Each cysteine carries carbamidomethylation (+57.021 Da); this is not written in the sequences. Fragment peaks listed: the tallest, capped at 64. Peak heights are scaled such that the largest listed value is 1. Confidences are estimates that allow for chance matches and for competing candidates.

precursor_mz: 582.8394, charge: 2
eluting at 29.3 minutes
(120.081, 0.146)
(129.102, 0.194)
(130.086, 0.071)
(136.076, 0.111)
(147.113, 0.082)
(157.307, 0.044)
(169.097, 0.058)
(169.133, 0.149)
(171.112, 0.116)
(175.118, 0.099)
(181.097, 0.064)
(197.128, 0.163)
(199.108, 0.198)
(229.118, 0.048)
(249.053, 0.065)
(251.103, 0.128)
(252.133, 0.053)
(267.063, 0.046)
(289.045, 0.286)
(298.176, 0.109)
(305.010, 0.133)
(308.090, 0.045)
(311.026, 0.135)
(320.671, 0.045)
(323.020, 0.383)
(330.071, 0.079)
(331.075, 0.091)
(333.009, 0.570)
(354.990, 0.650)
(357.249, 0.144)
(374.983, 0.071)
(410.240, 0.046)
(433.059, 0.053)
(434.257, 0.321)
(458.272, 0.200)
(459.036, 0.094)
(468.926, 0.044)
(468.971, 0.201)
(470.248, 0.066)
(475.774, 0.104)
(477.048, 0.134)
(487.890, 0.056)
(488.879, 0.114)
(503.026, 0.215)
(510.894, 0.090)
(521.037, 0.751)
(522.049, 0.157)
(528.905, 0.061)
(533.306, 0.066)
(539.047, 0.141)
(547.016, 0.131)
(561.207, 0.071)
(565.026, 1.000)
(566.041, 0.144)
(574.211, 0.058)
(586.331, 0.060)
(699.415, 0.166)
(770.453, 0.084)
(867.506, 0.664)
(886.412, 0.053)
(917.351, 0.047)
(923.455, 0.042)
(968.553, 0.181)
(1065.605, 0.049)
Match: VPTPALQPVSR (99%)
Chemical formula: C52H89N15O15 | Precursor mass error: -1.7 ppm | Bonds covered: 8 of 10 | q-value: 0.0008 | Protein: Signal-induced proliferation-associated 1-like protein 2 (Sipa1l2, Q80TE4) | Residues: 1070-1080 | Order taken from the database: P8-S10
Fragment assignments: 867.506 is y8, 434.257 is y8^2+, 458.272 is y4, 968.553 is y9, 699.415 is y6, 197.128 is b2, 169.133 is a2, 298.176 is b3, 475.774 is y9-H2O^2+, 175.118 is y1, 770.453 is y7, 533.306 is y10^2+, 586.331 is y5, 1065.605 is y10, 410.240 is internal-PALQ

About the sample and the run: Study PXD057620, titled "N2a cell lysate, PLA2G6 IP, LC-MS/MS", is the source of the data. Species sampled: Mus musculus. N2a lysate (1% NP-40) immunoprecipitated with anti-PLA2G6 or IgG on protein G beads; in-gel trypsin digestion; EASY nLC-1200 with 60 min gradient; Q Exactive HF-X, DDA top-20 HCD; Proteome Discoverer search. The protein sample was treated with trypsin for digestion. Spectra were acquired by HCD fragmentation.